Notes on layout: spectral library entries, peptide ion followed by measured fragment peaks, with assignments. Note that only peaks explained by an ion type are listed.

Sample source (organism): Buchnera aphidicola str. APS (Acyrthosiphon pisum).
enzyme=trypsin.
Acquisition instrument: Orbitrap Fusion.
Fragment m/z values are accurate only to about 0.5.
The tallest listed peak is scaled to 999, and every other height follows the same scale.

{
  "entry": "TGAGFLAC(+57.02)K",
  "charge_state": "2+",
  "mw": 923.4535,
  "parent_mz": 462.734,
  "mz": [120.13,129.12,131.07,147.15,159.06,230.11,287.17,307.17,361.23,378.21,491.29,638.35,695.40,696.32,766.51,823.48],
  "i": [369,784,367,221,999,111,138,571,88,442,309,133,516,97,234,237],
  "annotation": ["imm F","y1-H2O","a2","y1","b2","b3","b4","y2","y3-NH3","y3","y4","y5","y6","y6+i","y7","y8"]
}
Confidence in the match: firm

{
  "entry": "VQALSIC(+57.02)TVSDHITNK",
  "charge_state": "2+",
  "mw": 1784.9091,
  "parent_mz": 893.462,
  "mz": [129.13,228.18,244.10,299.19,362.27,458.28,481.30,612.26,727.62,814.56,913.61,1014.58,1174.77,1374.82],
  "i": [652,993,344,999,320,552,327,549,339,554,281,523,748,414],
  "annotation": ["y1-H2O","b2","y2-NH3","b3","y3","y4-NH3","b5-H2O","y5 or b6","y6","y7","y8","y9","y10 or b11","y12"]
}
Confidence in the match: firm

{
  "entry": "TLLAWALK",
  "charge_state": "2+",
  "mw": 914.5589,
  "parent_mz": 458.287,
  "mz": [129.21,147.07,159.04,187.16,197.09,215.21,242.26,260.29,328.36,331.21,517.38,588.42,589.43,701.48,702.41],
  "i": [90,105,117,999,44,176,27,120,42,103,129,122,29,360,113],
  "annotation": ["y1-H2O","y1","imm W","a2","b2-H2O","b2","y2-H2O","y2","b3","y3","y4","y5","y5+i","y6","y6+i"]
}
Confidence in the match: firm

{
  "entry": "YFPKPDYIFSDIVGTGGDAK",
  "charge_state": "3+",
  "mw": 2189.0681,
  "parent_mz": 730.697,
  "mz": [120.07,129.12,136.08,218.14,283.19,311.18,316.22,390.18,447.27,605.34,704.39,705.36,748.28,911.49,1019.65,1024.67,1373.78],
  "i": [389,185,323,194,402,249,139,175,233,999,578,170,158,245,187,170,252],
  "annotation": ["imm F","y1-H2O","imm Y","y2","a2","b2","y3-NH3","y4 or b3-H2O","y5","y7","y8","y8+i","b6","b7","y11","b8","b11"]
}
Confidence in the match: firm